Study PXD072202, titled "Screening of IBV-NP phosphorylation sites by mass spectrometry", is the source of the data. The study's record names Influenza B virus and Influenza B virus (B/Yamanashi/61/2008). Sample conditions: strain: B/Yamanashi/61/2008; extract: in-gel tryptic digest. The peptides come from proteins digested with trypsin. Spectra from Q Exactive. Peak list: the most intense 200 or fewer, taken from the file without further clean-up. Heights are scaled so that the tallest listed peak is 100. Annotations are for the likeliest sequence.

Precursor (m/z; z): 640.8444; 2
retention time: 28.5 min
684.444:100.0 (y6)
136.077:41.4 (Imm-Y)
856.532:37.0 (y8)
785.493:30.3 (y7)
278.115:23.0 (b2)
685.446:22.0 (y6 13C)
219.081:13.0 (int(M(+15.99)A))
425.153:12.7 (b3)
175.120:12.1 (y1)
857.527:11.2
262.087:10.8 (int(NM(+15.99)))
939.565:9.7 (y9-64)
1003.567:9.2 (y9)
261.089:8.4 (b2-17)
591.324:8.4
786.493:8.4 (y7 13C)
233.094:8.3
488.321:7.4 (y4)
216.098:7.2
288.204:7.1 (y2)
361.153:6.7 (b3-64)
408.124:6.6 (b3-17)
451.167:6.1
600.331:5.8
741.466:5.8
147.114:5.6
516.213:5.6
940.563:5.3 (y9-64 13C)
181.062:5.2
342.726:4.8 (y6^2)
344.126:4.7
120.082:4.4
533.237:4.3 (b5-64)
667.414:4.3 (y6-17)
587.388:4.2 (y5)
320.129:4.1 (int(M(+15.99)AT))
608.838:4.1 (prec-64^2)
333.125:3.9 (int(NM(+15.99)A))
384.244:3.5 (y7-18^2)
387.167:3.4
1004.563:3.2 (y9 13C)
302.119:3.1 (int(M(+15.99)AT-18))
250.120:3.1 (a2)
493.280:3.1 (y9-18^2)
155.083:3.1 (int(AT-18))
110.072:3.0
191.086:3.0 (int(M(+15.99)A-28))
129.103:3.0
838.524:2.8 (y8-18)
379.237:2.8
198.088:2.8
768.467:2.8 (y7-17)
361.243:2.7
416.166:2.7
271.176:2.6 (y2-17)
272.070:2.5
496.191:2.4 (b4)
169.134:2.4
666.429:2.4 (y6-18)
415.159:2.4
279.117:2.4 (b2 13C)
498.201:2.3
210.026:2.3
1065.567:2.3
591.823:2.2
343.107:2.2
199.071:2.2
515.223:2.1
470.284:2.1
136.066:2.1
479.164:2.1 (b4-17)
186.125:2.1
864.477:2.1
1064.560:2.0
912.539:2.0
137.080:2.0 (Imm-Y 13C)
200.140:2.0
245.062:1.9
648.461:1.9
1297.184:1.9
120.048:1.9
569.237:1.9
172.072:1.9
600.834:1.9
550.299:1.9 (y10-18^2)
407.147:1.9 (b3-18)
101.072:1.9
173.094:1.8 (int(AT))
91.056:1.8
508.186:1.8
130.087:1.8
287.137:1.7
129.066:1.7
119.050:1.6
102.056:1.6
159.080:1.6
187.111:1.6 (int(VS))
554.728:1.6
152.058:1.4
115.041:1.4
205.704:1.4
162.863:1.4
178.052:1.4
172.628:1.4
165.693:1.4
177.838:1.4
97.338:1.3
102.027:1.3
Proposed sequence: YNM(+15.99)ATPVSILR
Conf.: very strong, 99%
Also possible: none
Mods: oxidation on M3 | Molecular formula: C56H93N15O17S | Share of listed intensity explained: 71% | Backbone bonds with an ion: 8 of 10 | Taxon: Influenza B | Neutral mass: 1279.674 Da